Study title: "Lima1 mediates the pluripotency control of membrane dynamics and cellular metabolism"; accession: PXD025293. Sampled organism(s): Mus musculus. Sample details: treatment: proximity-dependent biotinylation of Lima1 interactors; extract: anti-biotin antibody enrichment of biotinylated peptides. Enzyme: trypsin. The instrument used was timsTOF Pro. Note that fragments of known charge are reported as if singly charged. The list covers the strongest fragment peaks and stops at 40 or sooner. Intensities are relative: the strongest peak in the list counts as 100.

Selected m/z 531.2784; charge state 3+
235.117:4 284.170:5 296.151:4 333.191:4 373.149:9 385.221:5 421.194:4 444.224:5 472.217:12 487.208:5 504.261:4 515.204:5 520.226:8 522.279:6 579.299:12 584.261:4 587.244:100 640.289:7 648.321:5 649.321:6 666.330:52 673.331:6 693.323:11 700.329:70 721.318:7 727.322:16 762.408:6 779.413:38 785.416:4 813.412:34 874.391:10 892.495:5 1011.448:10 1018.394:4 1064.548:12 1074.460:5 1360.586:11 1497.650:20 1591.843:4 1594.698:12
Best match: QFDVD[-18.0106]ILISGHTHK
How sure: 45%
Could also be: QFD[-18.0106]VDILISGHTHK (prob. 40%)
These differ only in where the modification sits.
From protein: Vacuolar protein sorting-associated protein 29 (Vps29, Q9QZ88); Organism: Mus musculus; Neutral mass: 1590.813 Da
Assignments (top candidate): 284.170 is y2 | 373.149 is b3-H2O | 385.221 is y3 | 472.217 is b4-H2O | 504.261 is y4-H2O | 522.279 is y4 | 579.299 is y5 | 587.244 is b5 | 648.321 is y6-H2O | 666.330 is y6 | 700.329 is b6 | 779.413 is y7 | 785.416 is a7 | 813.412 is b7 | 892.495 is y8